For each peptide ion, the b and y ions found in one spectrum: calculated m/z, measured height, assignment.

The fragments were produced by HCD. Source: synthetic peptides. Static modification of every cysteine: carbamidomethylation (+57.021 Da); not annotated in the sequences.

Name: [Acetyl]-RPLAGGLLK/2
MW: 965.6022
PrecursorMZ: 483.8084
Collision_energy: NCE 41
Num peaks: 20
147.113 61 y_1
199.119 41 b_1
240.650 5 b_4^2+
260.197 21 y_2
269.161 8 b_5^2+
296.172 1 b_2
297.672 2 b_6^2+
373.281 1 y_3
384.753 2 y_8^2+
409.256 5 b_3
430.302 2 y_4
480.293 5 b_4
487.324 3 y_5
537.314 8 b_5
558.361 7 y_6
594.336 100 b_6
671.445 3 y_7
707.420 74 b_7
768.498 7 y_8
820.504 9 b_8

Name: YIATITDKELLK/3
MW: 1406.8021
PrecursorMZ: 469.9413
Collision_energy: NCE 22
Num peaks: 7
147.113 1 y_1
277.155 10 b_2
480.292 3 y_8^2+
530.816 5 y_9^2+
566.335 100 y_10^2+
622.877 16 y_11^2+
846.493 3 y_7

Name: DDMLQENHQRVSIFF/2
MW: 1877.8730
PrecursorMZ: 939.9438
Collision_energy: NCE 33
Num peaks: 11
166.086 34 y_1
231.061 78 b_2
313.155 31 y_2
362.102 100 b_3
475.186 19 b_4
492.198 6 b_8^2+
634.278 44 b_10^2+
683.812 6 b_11^2+
727.328 16 b_12^2+
768.440 17 y_6
896.499 23 y_7

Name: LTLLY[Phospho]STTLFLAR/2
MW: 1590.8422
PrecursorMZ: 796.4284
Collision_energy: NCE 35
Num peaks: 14
175.119 24 y_1
215.139 31 b_2
246.156 13 y_2
328.223 10 b_3
359.240 17 y_3
506.309 28 y_4
619.393 19 y_5
632.820 10 y_10^2+
720.440 26 y_6
821.488 28 y_7
908.520 83 y_8
1151.550 100 y_9
1264.634 47 y_10
1377.718 14 y_11

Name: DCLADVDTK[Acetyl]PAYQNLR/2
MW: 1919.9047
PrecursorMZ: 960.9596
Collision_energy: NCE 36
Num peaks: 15
175.119 19 y_1
276.065 47 b_2
288.203 4 y_2
389.149 16 b_3
460.186 7 b_4
530.305 5 y_4
575.213 5 b_5
693.368 4 y_5
861.458 100 y_7
1031.563 17 y_8
1132.611 28 y_9
1247.638 38 y_10
1346.706 19 y_11
1461.733 14 y_12
1532.770 4 y_13

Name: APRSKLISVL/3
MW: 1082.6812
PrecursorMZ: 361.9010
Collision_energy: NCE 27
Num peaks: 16
132.102 100 y_1
169.097 2 b_2
231.170 3 y_2
270.666 1 b_5^2+
318.202 17 y_3
325.198 2 b_3
327.208 9 b_6^2+
383.750 14 b_7^2+
427.266 21 b_8^2+
431.286 1 y_4
476.801 21 b_9^2+
506.829 2 y_9^2+
540.325 10 b_5
653.409 23 b_6
766.493 20 b_7
853.525 4 b_8

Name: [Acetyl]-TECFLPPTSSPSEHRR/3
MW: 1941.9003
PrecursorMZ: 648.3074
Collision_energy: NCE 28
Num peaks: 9
175.119 3 y_1
433.139 6 b_3
577.289 5 y_10^2+
580.207 4 b_4
625.815 100 y_11^2+
682.357 26 y_12^2+
755.892 18 y_13^2+
835.907 10 y_14^2+
900.428 2 y_15^2+

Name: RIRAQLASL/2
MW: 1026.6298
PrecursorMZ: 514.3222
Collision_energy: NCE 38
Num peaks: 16
132.102 54 y_1
219.134 100 y_2
249.169 9 b_4^2+
270.192 4 b_2
290.171 6 y_3
313.198 40 b_5^2+
369.740 37 b_6^2+
405.259 57 b_7^2+
448.775 53 b_8^2+
497.331 34 b_4
531.314 1 y_5
625.389 6 b_5
738.473 7 b_6
758.452 12 y_7
809.510 9 b_7
871.536 16 y_8